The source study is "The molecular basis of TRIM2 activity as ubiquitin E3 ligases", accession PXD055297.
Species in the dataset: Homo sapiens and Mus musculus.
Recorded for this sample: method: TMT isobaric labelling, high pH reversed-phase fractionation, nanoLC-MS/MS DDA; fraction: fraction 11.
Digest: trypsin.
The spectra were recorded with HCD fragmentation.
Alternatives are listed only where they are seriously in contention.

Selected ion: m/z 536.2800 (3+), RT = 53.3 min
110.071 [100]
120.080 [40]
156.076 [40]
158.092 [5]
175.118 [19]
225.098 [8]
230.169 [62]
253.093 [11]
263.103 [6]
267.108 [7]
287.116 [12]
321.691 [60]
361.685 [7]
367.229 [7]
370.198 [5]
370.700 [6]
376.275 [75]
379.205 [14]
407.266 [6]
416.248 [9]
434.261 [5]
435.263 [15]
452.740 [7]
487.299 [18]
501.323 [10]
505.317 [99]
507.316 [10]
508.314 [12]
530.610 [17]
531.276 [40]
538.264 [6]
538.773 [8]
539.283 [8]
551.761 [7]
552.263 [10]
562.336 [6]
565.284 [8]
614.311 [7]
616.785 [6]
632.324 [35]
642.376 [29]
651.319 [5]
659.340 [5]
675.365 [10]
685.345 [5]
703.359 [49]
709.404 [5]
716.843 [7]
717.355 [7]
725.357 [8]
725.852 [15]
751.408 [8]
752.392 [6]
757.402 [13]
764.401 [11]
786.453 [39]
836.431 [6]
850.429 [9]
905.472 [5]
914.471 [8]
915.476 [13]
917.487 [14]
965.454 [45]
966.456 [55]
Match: [+229.1629]-WDTAFDHEK[+229.1629]
ID confidence: almost certain
PTMs: a TMT 6/10/11-plex tag on the N-terminus and a TMT 6/10/11-plex tag on K9
Chemical formula: C68[13C]8H109N15[15N]2O21
Monoisotopic mass: 1605.8193 Da
Matched intensity: 66%
Bond coverage: 8 of 8
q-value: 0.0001
Observed mass: 1605.818 Da
Order not fixed by the main ion series: none
Peak annotations: imm. H 110.071 | imm. F 120.080 | int DH-CO 225.098 | tag ion 230.169 | int DH 253.093 | int FD 263.103 | int HE 267.108 | y3²⁺ 321.691 | y4-H2O²⁺ 370.198 | y1 376.275 | y4²⁺ 379.205 | b1 416.248 | y5²⁺ 452.740 | y2 505.317 | b2 531.276 | b7²⁺ 551.761 | b3-H2O 614.311 | b3 632.324 | y3 642.376 | a4 675.365 | b4-H2O 685.345 | b4 703.359 | y4 757.402 | b5 850.429 | b6 965.454 | b6 M+1 966.456